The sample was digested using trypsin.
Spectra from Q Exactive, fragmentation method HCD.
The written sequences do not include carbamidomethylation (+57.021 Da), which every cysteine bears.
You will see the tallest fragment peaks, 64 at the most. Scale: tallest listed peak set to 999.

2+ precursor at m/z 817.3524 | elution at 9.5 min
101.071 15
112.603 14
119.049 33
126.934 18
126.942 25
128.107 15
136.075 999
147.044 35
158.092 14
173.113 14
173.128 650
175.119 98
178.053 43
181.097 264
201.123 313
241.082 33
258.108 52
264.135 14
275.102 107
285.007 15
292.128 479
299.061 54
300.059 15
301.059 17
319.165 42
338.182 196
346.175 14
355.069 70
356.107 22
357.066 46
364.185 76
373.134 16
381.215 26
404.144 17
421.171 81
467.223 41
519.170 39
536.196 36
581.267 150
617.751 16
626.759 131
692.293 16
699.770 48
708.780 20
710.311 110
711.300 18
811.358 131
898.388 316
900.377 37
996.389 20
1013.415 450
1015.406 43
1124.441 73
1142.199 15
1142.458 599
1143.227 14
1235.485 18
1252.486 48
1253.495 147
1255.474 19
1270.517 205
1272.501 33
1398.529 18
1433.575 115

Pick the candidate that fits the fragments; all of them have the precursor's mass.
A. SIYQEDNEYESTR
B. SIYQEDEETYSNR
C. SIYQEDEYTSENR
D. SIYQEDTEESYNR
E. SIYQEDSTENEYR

Result: E, SIYQEDSTENEYR.

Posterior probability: 99%
Fragment matches: 101.071 is immonium Q, 136.075 is immonium Y, 158.092 is y1-NH3, 173.128 is a2, 175.119 is y1, 201.123 is b2, 258.108 is QE internal, 264.135 is YQ-CO internal, 292.128 is YQ internal, 338.182 is y2, 346.175 is b3-H2O, 364.185 is b3, 373.134 is QED internal, 421.171 is YQE internal, 467.223 is y3, 536.196 is YQED internal, 581.267 is y4, 626.759 is y10-H2O++, 692.293 is y5-H2O, 708.780 is y11-NH3++, 710.311 is y5, 811.358 is y6, 898.388 is y7, 996.389 is y8-NH3, 1013.415 is y8, 1124.441 is y9-H2O, 1142.458 is y9, 1253.495 is y10-NH3, 1270.517 is y10, 1433.575 is y11